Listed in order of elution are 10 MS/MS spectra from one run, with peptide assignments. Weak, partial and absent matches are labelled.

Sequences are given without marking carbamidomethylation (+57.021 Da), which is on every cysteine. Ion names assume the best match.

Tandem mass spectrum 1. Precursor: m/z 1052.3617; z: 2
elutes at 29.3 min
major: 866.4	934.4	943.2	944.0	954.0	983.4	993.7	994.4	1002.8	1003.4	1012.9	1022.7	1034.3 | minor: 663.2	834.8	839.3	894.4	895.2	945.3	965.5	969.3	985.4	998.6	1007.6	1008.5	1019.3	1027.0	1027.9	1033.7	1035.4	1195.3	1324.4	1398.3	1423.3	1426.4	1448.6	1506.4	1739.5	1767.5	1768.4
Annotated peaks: y8 at 1019.3 | b7 at 839.3 | b9 at 983.4 | y6-98 at 663.2 | y13-98 at 1448.6 | b9-18 at 965.5 | b11-18 at 1195.3 | b12-18 at 1324.4 | b13-17 at 1426.4 | b17-98^2+ at 943.2 | precursor-98^2+ at 1002.8
Sequences that fit:
* KLDAES[+79.9663]DGSTEETDES[+79.9663]ET with an M+1 precursor | 20%
* KLDAES[+79.9663]DGST[+79.9663]EETDESET with an M+1 precursor | 20%
* KLDAES[+79.9663]DGS[+79.9663]TEETDESET with an M+1 precursor | 20%
* KLDAES[+79.9663]DGSTEET[+79.9663]DESET with an M+1 precursor | 10%
* none of these | 30%
The peaks do not settle the modification site.

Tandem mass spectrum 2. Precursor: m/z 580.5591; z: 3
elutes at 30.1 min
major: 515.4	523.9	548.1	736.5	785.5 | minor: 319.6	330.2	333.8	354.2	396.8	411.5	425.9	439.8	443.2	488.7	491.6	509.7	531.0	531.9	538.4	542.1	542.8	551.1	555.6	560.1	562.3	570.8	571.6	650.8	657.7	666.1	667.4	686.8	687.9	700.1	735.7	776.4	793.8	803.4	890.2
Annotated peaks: y6 at 666.1 | y11^2+ at 657.7 | y12^2+ at 735.7 | y13^2+ at 785.5 | y13^3+ at 523.9 | y5-18 at 551.1 | y8-98^2+ at 396.8 | y12-98^2+ at 686.8 | y13-98^2+ at 736.5 | y14-18^3+ at 555.6 | b9-98^2+ at 488.7 | precursor-98^3+ at 548.1
Sequences that fit:
* GIVRS[+79.9663]PCGS[+79.9663]PTGS[+79.9663]PK | 90%
Share of listed intensity explained: 63%
Cleavages seen: 4 of 14
From protein: E3 ubiquitin-protein ligase CBL-B (Cblb, Q3TTA7)

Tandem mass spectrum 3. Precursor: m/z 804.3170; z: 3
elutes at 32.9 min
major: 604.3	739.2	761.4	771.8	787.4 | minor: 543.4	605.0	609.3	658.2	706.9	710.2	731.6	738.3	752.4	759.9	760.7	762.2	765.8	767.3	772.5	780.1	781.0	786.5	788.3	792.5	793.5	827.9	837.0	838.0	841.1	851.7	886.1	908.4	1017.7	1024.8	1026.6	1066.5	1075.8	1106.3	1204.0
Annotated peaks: y5 at 543.4 | y6 at 710.2 | y7 at 781.0 | y11^2+ at 604.3 | y13^2+ at 752.4 | y14^2+ at 787.4 | b5 at 609.3 | b6 at 738.3 | b8 at 908.4 | b10 at 1204.0 | b13^2+ at 780.1 | b7-98 at 739.2 | b10-98 at 1106.3 | b13-98^2+ at 731.6 | b16-98^2+ at 886.1 | b7 or y15^2+ at 837.0 | b19-17^2+ or b19-18^2+ at 1075.8 | precursor-98^3+ at 771.8
Sequences that fit:
* SS[+79.9663]PKEEVAS[+79.9663]EPEEAAS[+79.9663]PTTPK | 60%
* S[+79.9663]SPKEEVAS[+79.9663]EPEEAAS[+79.9663]PTTPK | 10%
* SS[+79.9663]PKEEVAS[+79.9663]EPEEAASPTT[+79.9663]PK | 10%
* none of these | 20%
The peaks do not settle the modification site.
From protein: Nucleolar protein 56 (Nop56, Q9D6Z1)

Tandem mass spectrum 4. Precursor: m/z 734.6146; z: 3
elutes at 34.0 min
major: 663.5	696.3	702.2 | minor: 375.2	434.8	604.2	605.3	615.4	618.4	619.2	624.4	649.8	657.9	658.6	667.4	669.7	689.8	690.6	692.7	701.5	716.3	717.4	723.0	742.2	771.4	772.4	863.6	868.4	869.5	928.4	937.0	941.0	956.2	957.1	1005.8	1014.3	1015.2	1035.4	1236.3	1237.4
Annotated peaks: y5 at 604.2 | y15^2+ at 937.0 | b5 at 615.4 | b12^2+ at 716.3 | b16^2+ at 941.0 | b17^2+ at 1014.3 | b15-98^2+ at 863.6 | b8-98^2+ or y7^2+ at 434.8 | y11-98^2+ or y10^2+ at 618.4 | y11^2+ or b12-98^2+ at 667.4 | y5 M+1 at 605.3
Sequences that fit:
* SEIRESS[+79.9663]PSNS[+79.9663]PS[+79.9663]PQGFR | 30%
* SEIRESSPS[+79.9663]NS[+79.9663]PS[+79.9663]PQGFR | 20%
* SEIRES[+79.9663]S[+79.9663]PSNSPS[+79.9663]PQGFR | 15%
* SEIRESS[+79.9663]PS[+79.9663]NSPS[+79.9663]PQGFR | 10%
* none of these | 25%
The peaks do not settle the modification site.

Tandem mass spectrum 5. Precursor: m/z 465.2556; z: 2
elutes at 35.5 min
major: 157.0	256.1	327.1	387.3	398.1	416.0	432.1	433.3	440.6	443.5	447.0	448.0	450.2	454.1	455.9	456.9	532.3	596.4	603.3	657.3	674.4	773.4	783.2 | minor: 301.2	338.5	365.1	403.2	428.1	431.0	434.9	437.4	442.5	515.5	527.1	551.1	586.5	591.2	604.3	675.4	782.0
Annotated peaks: y3 at 403.2 | y4 at 532.3 | y5 at 603.3 | y6 at 674.4 | y7 at 773.4 | y7^2+ at 387.3 | b1 at 157.0 | b2 at 256.1 | b3 at 327.1 | b4 at 398.1 | b5 at 527.1 | b7 at 783.2 | y6-17 at 657.3 | precursor-18^2+ at 455.9 | y5 M+1 at 604.3 | y6 M+1 at 675.4
Sequences that fit:
* [+43.0058]-LVAAEQQK | 90%
Share of listed intensity explained: 57%
Cleavages seen: 6 of 7
From protein: Mitochondrial import inner membrane translocase subunit Tim8 B (Timm8b, P62077)

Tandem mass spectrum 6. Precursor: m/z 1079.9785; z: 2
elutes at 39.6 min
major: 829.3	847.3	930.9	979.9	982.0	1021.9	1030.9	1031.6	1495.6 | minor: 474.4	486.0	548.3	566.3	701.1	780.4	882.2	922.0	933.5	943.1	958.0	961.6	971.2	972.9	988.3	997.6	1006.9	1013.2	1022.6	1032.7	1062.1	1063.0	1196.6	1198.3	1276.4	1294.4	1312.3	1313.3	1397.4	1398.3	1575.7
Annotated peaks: y4 at 486.0 | y7 at 847.3 | y10 at 1198.3 | y13 at 1495.6 | y17^2+ at 979.9 | b9 at 961.6 | b12 at 1312.3 | b18^2+ at 1006.9 | y7-18 at 829.3 | y17-98^2+ at 930.9 | b6-98 at 566.3 | b15-98 at 1575.7 | b18-98^2+ at 958.0 | b12-18 or y11-17 at 1294.4 | precursor-98^2+ at 1030.9 | b12 M+1 at 1313.3
Sequences that fit:
* LSPAKS[+79.9663]PSLS[+79.9663]PSPPS[+79.9663]PIEK | 75%
* none of these | 25%

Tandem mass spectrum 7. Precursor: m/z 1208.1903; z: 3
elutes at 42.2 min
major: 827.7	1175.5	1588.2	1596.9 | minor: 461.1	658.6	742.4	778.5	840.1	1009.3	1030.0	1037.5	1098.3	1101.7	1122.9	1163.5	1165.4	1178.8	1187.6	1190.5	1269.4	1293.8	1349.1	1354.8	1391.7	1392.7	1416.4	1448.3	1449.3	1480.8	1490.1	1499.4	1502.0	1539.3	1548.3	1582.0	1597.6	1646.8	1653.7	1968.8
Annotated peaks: y4 at 461.1 | y7 at 840.1 | y15 at 1653.7 | y15^2+ at 827.7 | y23^2+ at 1187.6 | y28^2+ at 1448.3 | y30^2+ at 1548.3 | y31^2+ at 1596.9 | b21 at 1968.8 | b27^2+ at 1293.8 | b29^2+ at 1391.7 | y7-98 at 742.4 | y10-98 at 1009.3 | y15-98^2+ at 778.5 | y29-98^2+ at 1449.3 | y32-98^2+ at 1597.6 | precursor-98^3+ at 1175.5
Sequences that fit:
* SAGDVPVTTSDAFATSGGM[+15.9949]AEPGS[+79.9663]PKAPVS[+79.9663]PDSAQR with an M+1 precursor | 80%
* SAGDVPVTTSDAFATSGGM[+15.9949]AEPGS[+79.9663]PKAPVSPDS[+79.9663]AQR with an M+1 precursor | 10%
* none of these | 10%
The peaks do not settle the modification site.
From protein: Undifferentiated embryonic cell transcription factor 1 (Utf1, Q6J1H4)

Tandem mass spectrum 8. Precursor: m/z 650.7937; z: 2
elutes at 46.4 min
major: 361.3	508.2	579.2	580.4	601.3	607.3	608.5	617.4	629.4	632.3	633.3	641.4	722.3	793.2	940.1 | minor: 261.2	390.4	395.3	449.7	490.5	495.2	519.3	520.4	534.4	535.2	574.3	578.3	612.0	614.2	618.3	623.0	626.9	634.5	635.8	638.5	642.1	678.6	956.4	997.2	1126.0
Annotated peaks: y3 at 361.3 | y5 at 579.2 | y8 at 956.4 | b5 at 623.0 | b6 at 722.3 | b8 at 940.1 | b9 at 997.2 | y4 or b4 at 508.2 | y7 or b7 at 793.2 | precursor-18^2+ at 641.4
Sequences that fit:
* [+43.0058]-TAEYDVAFGER | 85%
* none of these | 15%
Share of listed intensity explained: 45%
Cleavages seen: 5 of 10
From protein: Collagen alpha-1(VI) chain (Col6a1, Q04857)

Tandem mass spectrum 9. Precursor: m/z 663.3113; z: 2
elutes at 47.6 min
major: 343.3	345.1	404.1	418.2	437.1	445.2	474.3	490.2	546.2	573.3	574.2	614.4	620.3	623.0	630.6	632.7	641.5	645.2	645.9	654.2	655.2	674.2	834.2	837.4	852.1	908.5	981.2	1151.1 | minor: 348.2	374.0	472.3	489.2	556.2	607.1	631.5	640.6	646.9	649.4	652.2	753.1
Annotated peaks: y3 at 345.1 | y4 at 474.3 | y5 at 573.3 | y6 at 674.2 | y7 at 837.4 | y8 at 908.5 | b3 at 418.2 | b4 at 489.2 | b5 at 652.2 | b6 at 753.1 | b7 at 852.1 | b8 at 981.2 | y5-17 at 556.2 | b4-17 at 472.3 | b7-18 at 834.2 | precursor-18^2+ at 654.2
Sequences that fit:
* [+43.0058]-ENMAYTVEGIR | 85%
* none of these | 15%
Share of listed intensity explained: 41%
Cleavages seen: 6 of 10
From protein: Cytochrome b-c1 complex subunit 2, mitochondrial (Uqcrc2, Q9DB77)

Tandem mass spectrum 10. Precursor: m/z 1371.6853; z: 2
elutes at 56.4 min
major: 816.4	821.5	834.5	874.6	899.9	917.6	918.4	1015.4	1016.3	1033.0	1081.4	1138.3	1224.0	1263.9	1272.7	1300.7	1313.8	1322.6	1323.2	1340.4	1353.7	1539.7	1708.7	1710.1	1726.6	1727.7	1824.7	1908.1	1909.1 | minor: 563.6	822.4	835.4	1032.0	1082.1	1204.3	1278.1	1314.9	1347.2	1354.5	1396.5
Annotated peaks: y7 at 821.5 | y9 at 1015.4 | y19 at 1908.1 | y22^2+ at 1081.4 | b9 at 834.5 | y9-98 at 917.6 | y22-98^2+ at 1032.0 | b6-18 at 563.6 | b9-18 at 816.4 | b19-18 at 1708.7 | precursor-98^2+ at 1322.6 | y7 M+1 at 822.4 | y9 M+1 at 1016.3 | y19 M+1 at 1909.1
Sequences that fit:
* TPGVLLPGVGGPSAFGMTSPPPPTS[+79.9663]PSR with an M+1 precursor | 65%
* TPGVLLPGVGGPSAFGMTSPPPPTSPS[+79.9663]R with an M+1 precursor | 15%
* TPGVLLPGVGGPSAFGMTSPPPPT[+79.9663]SPSR with an M+1 precursor | 10%
The peaks do not settle the modification site.
From protein: E1A-binding protein p400 (Ep400, Q8CHI8)

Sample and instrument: Sample organism: Mus musculus. Conditions of this sample: run type: fraction series; material: testis; extract: phosphopeptides, SCX-IMAC enrichment; fraction: 3. Proteins were cut into peptides with trypsin. These are CID spectra acquired on LTQ Orbitrap. MS2 resolution: low (0.5 m/z tolerance).